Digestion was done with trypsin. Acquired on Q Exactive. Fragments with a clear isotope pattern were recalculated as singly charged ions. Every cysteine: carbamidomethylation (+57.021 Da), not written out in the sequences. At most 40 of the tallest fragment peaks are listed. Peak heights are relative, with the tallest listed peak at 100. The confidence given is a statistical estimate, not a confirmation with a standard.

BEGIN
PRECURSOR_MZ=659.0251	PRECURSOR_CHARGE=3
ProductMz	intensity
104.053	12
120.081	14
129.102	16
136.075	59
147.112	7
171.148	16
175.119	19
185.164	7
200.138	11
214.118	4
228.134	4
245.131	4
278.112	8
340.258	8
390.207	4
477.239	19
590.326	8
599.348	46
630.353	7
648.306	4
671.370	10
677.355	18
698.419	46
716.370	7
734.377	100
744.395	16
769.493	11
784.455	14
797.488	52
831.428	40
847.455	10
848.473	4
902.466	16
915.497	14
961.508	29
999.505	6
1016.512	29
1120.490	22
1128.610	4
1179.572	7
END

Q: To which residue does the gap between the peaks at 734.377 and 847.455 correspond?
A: The interval measures 113.078 and matches leucine or isoleucine (L/I), residue mass 113.084.

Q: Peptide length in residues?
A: A total of 19 residues.

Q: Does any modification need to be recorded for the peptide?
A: Negative.

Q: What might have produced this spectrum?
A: LSKNEVLMVNIGSLSTGGR
Est. probability: 99%

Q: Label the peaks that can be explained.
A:
104.053	immonium M
175.119	y1+
390.207	y4+
477.239	y5+
590.326	y6+
671.370	b6+
677.355	y7+
716.370	y8-H2O+
734.377	y8+
784.455	b7+
847.455	y9+
915.497	b8+
961.508	y10+
1128.610	b10+

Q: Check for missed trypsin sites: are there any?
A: Missed after K3; count 1.

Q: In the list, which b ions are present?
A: b6, b7, b8 and b10.

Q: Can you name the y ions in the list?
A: y1, y4, y5, y6, y7, y8, y9 and y10.

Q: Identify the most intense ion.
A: Peak m/z 734.377 -> y8+: the last 8 residues (GSLSTGGR), charge 1+.